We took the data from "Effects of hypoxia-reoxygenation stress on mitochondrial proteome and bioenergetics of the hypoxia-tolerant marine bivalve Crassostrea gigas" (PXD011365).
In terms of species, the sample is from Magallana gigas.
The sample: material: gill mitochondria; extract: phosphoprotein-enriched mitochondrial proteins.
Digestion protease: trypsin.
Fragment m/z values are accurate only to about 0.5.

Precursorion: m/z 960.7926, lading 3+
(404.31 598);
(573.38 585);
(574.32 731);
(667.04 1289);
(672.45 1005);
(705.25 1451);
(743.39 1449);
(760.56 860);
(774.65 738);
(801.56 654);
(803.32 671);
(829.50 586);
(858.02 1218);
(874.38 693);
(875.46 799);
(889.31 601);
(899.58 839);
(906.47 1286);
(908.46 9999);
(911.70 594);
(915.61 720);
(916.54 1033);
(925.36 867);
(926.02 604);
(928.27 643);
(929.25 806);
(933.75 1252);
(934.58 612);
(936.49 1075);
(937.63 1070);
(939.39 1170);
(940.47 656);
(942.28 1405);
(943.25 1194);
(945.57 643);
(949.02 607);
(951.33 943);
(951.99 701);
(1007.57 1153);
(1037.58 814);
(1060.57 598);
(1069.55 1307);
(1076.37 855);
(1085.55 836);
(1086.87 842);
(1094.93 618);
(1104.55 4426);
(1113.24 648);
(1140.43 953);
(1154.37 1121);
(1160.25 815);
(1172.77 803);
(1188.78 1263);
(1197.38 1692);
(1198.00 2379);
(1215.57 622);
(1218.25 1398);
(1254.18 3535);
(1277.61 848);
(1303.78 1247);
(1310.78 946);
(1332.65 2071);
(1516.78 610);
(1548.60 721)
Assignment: NC(+57.02)VIWGNHSSTQ(+0.98)YPDLTYAVVNVGGK
Confidence: 0.40
Other candidates: NC(+57.02)VIWGN(+0.98)HSSTQYPDLTYAVVNVGGK [0.40]
The site of the modification is ambiguous.
Taxon: Magallana gigas
Neutral mass: 2879.356 Da
Explained peaks (top candidate): 573.38 = y6, 667.04 = y13^2, 672.45 = y7, 743.39 = y8, 774.65 = b13^2, 906.47 = y9, 1007.57 = y10, 1060.57 = b18-H2O^2, 1069.55 = b18^2, 1076.37 = y20^2, 1104.55 = y21^2, 1154.37 = b20^2, 1188.78 = y22-H2O^2, 1198.00 = y22^2, 1254.18 = y23^2, 1303.78 = y24^2, 1310.78 = b23^2, 1332.65 = y13, 1548.60 = b13